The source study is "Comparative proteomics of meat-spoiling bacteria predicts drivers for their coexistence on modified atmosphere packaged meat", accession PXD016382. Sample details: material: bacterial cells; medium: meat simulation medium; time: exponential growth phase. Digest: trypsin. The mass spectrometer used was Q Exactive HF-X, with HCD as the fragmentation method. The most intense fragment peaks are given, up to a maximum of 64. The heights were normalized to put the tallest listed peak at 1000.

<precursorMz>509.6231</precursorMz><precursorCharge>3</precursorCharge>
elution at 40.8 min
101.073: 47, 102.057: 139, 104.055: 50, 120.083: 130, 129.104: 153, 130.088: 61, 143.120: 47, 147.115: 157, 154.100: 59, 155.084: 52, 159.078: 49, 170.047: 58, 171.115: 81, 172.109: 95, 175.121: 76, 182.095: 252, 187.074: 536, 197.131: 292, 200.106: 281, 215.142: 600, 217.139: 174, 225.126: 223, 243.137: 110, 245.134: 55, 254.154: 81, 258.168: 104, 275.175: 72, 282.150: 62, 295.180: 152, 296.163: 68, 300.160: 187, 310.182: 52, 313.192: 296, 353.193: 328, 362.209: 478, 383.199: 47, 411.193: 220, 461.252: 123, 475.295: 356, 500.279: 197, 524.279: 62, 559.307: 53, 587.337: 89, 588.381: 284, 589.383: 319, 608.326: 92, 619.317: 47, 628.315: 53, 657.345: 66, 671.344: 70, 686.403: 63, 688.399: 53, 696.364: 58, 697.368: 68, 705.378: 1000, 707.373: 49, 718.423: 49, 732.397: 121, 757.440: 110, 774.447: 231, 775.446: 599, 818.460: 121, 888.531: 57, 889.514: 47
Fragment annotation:
mz,ion
175.12,y1
587.34,y5
686.40,y6
757.44,y7
671.34,b6
101.07,imm. Q
102.06,imm. E
Best hit: NKEDLAVAVNQGLR
Probability: 0.90
Molecular formula: C64H111N21O22; Mass error: +17.1 ppm; Explained intensity: 6%; Backbone bonds with an ion: 5 of 13; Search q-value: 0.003; Stretches of unproven order: N1-A6, N10-L13
Apparently also in the isolation window: ELGEIISQK, charge 2, m/z 508.79; its peaks: y1 147.12, b2 243.14, y2 275.18, b3 300.16, y3 362.21, y4 475.30, y5 588.38, y7 774.45